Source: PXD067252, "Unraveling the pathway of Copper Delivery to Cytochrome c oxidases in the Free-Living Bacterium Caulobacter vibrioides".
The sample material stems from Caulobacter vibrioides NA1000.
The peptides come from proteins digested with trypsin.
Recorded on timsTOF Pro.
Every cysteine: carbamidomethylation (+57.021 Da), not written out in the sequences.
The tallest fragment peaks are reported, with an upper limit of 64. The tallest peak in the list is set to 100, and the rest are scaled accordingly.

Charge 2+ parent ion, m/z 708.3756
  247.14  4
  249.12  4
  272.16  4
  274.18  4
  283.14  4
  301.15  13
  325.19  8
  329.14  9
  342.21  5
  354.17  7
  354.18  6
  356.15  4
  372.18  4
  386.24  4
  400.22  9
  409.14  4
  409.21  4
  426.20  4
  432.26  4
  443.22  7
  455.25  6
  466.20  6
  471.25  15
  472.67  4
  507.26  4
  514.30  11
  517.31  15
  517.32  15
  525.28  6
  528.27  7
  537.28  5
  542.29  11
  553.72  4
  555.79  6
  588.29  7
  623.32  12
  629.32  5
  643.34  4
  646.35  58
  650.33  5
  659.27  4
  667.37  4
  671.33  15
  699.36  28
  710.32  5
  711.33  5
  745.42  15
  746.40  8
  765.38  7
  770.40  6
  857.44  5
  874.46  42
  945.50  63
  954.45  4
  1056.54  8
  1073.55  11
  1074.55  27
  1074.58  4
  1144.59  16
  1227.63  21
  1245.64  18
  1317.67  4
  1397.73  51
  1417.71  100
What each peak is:
274.18,y2+
517.31,y5+
646.35,y6+
745.42,y7+
874.46,y8+
945.50,y9+
1073.55,y10+
537.28,y10++
1144.59,y11+
1245.64,y12+
623.32,y12++
272.16,b3+
471.25,b5+
542.29,b6+
671.33,b7+
770.40,b8+
629.32,y6-NH3+
857.44,y8-NH3+
1056.54,y10-NH3+
528.27,y10-H2O++
1227.63,y12-H2O+
650.33,y13-NH3++
325.19,b4-H2O+
514.30,a6+
643.34,a7+
699.36,precursor-H2O++
301.15,int. TAQ
329.14,int. QAE
Ranked matches:
#1 VATAQAEVETAAVR: secure
Elemental formula: C59H102N18O22
Theoretical neutral mass: 1414.7416 Da
Mass error: -3.5 ppm
Matched intensity: 55%
Cleavages seen: 9 of 13
Protein's organism: Caulobacter vibrioides
Precursor neutral mass: 1414.737 Da
Order taken from the database: V1-A2, T10-A12, V13-R14